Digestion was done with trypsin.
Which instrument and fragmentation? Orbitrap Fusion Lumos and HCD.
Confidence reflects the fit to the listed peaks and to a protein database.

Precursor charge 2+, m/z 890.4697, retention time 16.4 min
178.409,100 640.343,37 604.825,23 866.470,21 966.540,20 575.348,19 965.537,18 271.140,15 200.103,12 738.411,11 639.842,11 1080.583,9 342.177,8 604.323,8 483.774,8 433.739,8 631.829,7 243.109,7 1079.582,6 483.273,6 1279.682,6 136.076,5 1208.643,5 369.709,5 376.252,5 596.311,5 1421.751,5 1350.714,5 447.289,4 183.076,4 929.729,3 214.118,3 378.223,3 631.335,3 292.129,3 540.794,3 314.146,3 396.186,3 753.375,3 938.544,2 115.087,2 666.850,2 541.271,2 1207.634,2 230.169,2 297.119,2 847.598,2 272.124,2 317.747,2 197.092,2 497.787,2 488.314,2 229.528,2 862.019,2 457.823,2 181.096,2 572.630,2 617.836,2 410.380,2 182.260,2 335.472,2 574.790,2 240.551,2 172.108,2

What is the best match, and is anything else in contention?
* [TMTpro]-AAQYQVNQAAAAQAA | 0.99

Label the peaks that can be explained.
376.252 (b1 +[TMTpro]-A); 447.289 (b2 +A); 575.348 (b3 +Q); 738.411 (b4 +Y); 866.470 (b5 +Q); 965.537 (b6 +V); 1079.582 (b7 +N); 1207.634 (b8 +Q); 271.140 (y3-H2O); 272.124 (y3-NH3); 342.177 (y4-H2O); 136.076 (immonium Y); 966.540 (b6 iso1)